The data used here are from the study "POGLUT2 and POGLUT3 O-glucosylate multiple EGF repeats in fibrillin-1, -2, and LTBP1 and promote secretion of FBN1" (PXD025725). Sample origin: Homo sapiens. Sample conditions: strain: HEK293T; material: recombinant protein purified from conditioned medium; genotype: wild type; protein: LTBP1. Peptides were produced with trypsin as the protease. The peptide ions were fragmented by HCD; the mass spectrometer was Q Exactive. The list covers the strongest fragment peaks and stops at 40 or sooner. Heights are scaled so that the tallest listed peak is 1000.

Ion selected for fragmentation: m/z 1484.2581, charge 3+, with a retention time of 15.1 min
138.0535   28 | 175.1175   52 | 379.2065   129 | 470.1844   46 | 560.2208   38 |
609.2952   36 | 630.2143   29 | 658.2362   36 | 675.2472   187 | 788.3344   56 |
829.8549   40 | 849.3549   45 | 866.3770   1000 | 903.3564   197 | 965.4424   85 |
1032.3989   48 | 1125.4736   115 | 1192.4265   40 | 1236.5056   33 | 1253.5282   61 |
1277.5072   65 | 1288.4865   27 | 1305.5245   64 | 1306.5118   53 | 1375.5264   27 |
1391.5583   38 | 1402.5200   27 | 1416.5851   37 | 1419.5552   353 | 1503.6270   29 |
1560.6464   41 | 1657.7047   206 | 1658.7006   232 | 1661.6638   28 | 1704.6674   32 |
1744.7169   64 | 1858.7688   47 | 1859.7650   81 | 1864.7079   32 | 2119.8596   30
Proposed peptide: [+57.0215]-GRC[+57.0215]EDIDEC[+57.0215]LNPSTC[+57.0215]PDEQC[+57.0215]VNSPGSYQC[+57.0215]VPC[+57.0215]TEGFR - likely
Fragment ions: [(175.12, "y1 +R"), (379.21, "y3 +GF"), (609.30, "y5 +TE"), (866.38, "y7 +PC[+57.0215]"), (965.44, "y8 +V"), (1125.47, "y9 +C[+57.0215]"), (1253.53, "y10 +Q"), (1416.59, "y11 +Y"), (1503.63, "y12 +S"), (1560.65, "y13 +G"), (1657.70, "y14 +P"), (1744.72, "y15 +S"), (1858.77, "y16 +N"), (560.22, "b4"), (675.25, "b5 +D"), (788.33, "b6 +I"), (903.36, "b7 +D"), (1032.40, "b8 +E"), (1192.43, "b9 +C[+57.0215]"), (1419.56, "b11 +LN"), (1864.71, "b15"), (849.35, "y7-17"), (1236.51, "y10-17"), (1288.49, "b10-17"), (1402.52, "b11-17"), (1391.56, "a11"), (470.18, "internal PDEQ"), (630.21, "internal PDEQC[+57.0215]"), (1658.70, "y14 13C"), (1859.77, "y16 13C")]